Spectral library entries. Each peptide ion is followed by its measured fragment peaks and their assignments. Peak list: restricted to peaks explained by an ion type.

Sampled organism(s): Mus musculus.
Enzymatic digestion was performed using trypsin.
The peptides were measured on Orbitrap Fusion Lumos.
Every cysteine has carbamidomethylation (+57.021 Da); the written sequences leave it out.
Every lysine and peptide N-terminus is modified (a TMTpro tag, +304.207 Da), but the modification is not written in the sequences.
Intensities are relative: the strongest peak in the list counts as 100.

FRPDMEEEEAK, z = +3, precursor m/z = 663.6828
102.0557 39 immonium E
104.0536 20 immonium M
305.2164 33 whole tag
410.7369 79 b4^2+
451.3211 100 y1
522.3600 36 y2
591.3572 39 b2-NH3
651.4009 26 y3
669.8260 17 b8^2+
734.3481 39 b9^2+
762.4346 18 y4-H2O
780.4393 19 y4
803.4380 54 b4-NH3
820.4756 59 b4
1169.5891 17 y7
1338.6570 27 b8
1381.6547 16 y9
1467.6807 26 b9
Certainty: very high, 99%

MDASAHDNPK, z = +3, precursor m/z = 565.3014
110.0717 100 immonium H
181.1089 6 internal AH-CO
209.1039 3 internal AH
253.0941 11 internal HD
274.6916 4 y2^2+
305.2161 19 whole tag
324.1292 3 internal AHD
367.1367 3 internal HDN
436.2572 6 b1
451.3222 20 y1
457.7520 3 y5^2+
459.2271 4 b6^2+
516.7446 11 b7^2+
548.3754 49 y2
551.2841 21 b2
573.7587 3 b8^2+
622.3223 14 b3
645.3925 2 y3-NH3
662.4204 9 y3
691.3406 11 b4-H2O
709.3535 38 b4
752.3954 12 a5
762.3775 11 b5-H2O
777.4479 8 y4
780.3903 40 b5
1032.4718 3 b7
1146.5098 2 b8
Certainty: very high, 99%

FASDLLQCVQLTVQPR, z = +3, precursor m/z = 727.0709
101.0716 10 immonium Q
120.0813 32 immonium F
175.1196 28 y1
228.1347 6 internal VQ
242.1515 7 internal LQ
255.1474 11 y2-NH3
272.1726 19 y2
305.2163 11 whole tag
388.1658 7 internal QCV
400.2325 8 y3
452.2864 10 b1
499.2984 6 y4
600.3497 24 y5
713.4359 22 y6
725.3823 100 b4
810.4689 10 a5
824.4736 7 y7-NH3
838.4651 67 b5
841.4896 28 y7
940.5501 20 y8
951.5474 29 b6
1079.6028 9 b7
1100.5978 15 y9
1211.6130 6 y10-NH3
1228.6652 8 y10
Certainty: very high, 99%